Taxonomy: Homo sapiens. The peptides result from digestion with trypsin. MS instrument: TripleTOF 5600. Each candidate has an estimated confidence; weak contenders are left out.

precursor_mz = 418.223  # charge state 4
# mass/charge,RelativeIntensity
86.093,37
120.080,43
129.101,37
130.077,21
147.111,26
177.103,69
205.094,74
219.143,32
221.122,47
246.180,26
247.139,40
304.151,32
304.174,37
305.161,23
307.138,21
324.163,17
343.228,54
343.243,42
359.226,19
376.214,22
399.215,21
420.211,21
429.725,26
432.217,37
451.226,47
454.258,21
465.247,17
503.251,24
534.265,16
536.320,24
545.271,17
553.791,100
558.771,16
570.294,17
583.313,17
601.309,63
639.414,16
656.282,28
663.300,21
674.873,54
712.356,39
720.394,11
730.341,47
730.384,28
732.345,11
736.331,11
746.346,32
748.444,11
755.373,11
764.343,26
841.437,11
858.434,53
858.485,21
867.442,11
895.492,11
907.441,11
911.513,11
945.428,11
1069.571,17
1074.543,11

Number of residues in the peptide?
14 residues.

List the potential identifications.
GFVFITFKEEEPVK (near certain, 99%)

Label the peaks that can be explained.
205.094 is b2 | 177.103 is a2 | 601.309 is y5 | 343.228 is y3 | 858.434 is y7 | 451.226 is b4 | 730.341 is y6 | 120.080 is imm F | 247.139 is internal FV | 86.093 is imm L/I | 129.101 is y1-H2O | 429.725 is y7^2 | 147.111 is y1 | 246.180 is y2 | 454.258 is y4-H2O | 545.271 is y9-NH3^2

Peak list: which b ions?
b2 and b4.

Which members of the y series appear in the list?
y1, y2, y3, y5, y6 and y7.

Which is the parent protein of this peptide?
Heterogeneous nuclear ribonucleoprotein A/B (HNRNPAB, Q99729), residues 196 to 209.